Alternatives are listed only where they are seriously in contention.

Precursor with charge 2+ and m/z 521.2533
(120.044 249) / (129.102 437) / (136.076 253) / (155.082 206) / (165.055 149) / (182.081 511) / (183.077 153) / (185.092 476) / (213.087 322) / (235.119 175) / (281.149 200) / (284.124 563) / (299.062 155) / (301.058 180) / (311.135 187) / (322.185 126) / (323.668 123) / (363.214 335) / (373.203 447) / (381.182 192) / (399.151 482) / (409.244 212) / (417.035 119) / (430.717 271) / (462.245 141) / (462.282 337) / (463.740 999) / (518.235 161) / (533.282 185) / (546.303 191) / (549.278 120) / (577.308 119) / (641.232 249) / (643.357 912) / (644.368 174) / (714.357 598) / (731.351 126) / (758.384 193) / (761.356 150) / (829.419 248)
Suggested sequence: DPADPHKVY (secure)
Modifications: none | Chemical formula: C47H68N12O15 | Matched intensity: 64% | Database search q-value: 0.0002 | Protein: Interferon regulatory factor 7 (IRF7, Q92985) | Location: 114-122 | Organism: Homo sapiens | Measured neutral mass: 1040.492 Da | Stretches of unproven order: none
Ions assigned: Y immonium 136.08, y1 182.08, a2 185.09, b2 213.09, internal-PH 235.12, y2 281.15, b3 284.12, y5^2+ 322.19, internal-PHK 363.21, b7^2+ 381.18, b4 399.15, y3 409.24, b8^2+ 430.72, internal-PHKV 462.28, y8^2+ 463.74, internal-PADPH 518.24, y4 546.30, y5 643.36, y6 758.38, b7 761.36, y7 829.42

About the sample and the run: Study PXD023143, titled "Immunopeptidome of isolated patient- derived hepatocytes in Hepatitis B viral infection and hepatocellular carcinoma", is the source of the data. The analysed material came from Homo sapiens. The sample: extract: HLA-I bound peptides (immunoprecipitation). No digest: the peptides were measured without adding a protease. Tandem mass spectra were obtained on Orbitrap Fusion Lumos by means of HCD fragmentation.